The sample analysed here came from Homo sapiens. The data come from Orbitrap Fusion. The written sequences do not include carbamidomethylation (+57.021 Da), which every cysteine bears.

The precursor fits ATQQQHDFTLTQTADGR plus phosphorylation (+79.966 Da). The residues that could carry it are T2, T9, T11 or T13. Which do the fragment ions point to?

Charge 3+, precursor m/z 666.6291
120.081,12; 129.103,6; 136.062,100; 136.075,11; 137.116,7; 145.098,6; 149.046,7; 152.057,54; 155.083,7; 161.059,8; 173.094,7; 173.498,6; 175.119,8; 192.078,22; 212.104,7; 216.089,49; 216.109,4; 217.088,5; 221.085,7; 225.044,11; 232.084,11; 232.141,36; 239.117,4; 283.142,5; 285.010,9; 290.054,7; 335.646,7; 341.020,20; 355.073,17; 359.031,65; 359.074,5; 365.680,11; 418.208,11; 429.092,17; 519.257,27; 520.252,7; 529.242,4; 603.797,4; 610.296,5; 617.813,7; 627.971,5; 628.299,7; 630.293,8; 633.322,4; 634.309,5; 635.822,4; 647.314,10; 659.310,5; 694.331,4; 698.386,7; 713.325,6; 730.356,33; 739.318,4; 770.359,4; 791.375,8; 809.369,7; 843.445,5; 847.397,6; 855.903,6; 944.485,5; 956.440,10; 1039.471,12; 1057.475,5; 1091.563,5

With the modification on T11 there is a fit to b9++ at 529.242 and b9 at 1057.475; with it on T9 there is not. Looking at y5 at 519.257 and y6 at 647.314, the match is with T11, not with T13. The assignment to T11 agrees with b2 at 173.094, b8 at 956.440 and b9 at 1057.475, while the assignment to T2 does not. Site assignment: T11 (ATQQQHDFTLT[Phospho]QTADGR).

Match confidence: confident, 99%
Matched peaks: 232.141 -> y2, 730.356 -> y7-H3PO4, 519.257 -> y5, 120.081 -> immonium F, 1039.471 -> b9-H2O, 365.680 -> y7-H3PO4++, 418.208 -> y4, 956.440 -> b8, 647.314 -> y6, 175.119 -> y1, 630.293 -> y6-NH3, 173.094 -> b2, 155.083 -> b2-H2O, 520.252 -> y5 iso1, 809.369 -> b7, 145.098 -> a2, 843.445 -> y8-H3PO4, 1057.475 -> b9, 283.142 -> b3-H2O, 1091.563 -> y10-H3PO4, 944.485 -> y9-H3PO4, 529.242 -> b9++, 603.797 -> y11-H3PO4++, 694.331 -> b6